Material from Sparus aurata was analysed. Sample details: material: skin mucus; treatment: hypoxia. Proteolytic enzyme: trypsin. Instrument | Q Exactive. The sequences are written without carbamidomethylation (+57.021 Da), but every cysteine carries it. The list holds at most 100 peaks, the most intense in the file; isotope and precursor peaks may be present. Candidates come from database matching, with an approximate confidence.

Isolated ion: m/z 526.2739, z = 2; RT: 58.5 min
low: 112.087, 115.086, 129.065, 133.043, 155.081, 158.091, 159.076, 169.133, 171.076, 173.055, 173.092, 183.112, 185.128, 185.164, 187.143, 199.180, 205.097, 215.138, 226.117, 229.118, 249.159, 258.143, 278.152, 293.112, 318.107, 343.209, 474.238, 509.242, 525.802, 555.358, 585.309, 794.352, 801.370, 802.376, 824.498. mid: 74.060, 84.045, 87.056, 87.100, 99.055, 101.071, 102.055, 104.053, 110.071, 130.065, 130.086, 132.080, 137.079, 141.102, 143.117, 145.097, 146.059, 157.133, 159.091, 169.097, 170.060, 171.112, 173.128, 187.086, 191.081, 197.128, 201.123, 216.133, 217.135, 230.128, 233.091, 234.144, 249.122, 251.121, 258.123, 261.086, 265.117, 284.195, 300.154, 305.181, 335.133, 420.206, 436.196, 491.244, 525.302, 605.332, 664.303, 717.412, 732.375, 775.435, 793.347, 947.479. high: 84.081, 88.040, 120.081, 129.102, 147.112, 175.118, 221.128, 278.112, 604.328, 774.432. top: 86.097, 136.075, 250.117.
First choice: NYGLLADASK (0.99)
Calculated monoisotopic mass: 1050.5346 Da
Mass error: -1.3 ppm
Explained intensity: 59%
Backbone bonds with an ion: 8 of 9
Protein match: Apoptosis inhibitor 5 (API5, A0A671XXL9)
Precursor neutral mass: 1050.533 Da
Order taken from the database: N1-Y2
Identified fragments: 147.11 (y1), 234.14 (y2), 305.18 (y3), 420.21 (y4), 491.24 (y5), 604.33 (y6), 717.41 (y7), 774.43 (y8), 278.11 (b2), 335.13 (b3), 129.10 (y1-H2O), 130.09 (y1-NH3), 216.13 (y2-H2O), 261.09 (b2-NH3), 318.11 (b3-NH3), 801.37 (b8-NH3), 87.06 (a1), 250.12 (a2), 143.12 (GL-CO internal), 157.13 (LA-CO internal), 159.08 (AS internal), 171.11 (GL internal), 185.13 (LA internal), 284.20 (GLL internal), 300.15 (LAD internal), 84.08 (K-NH3 immonium), 86.10 (L/I immonium), 88.04 (D immonium), 136.08 (Y immonium), 87.10 (L/I immonium iso1), 137.08 (Y immonium iso1), 251.12 (a2 iso1), 605.33 (y6 iso1), 775.44 (y8 iso1), 802.38 (b8-NH3 iso1)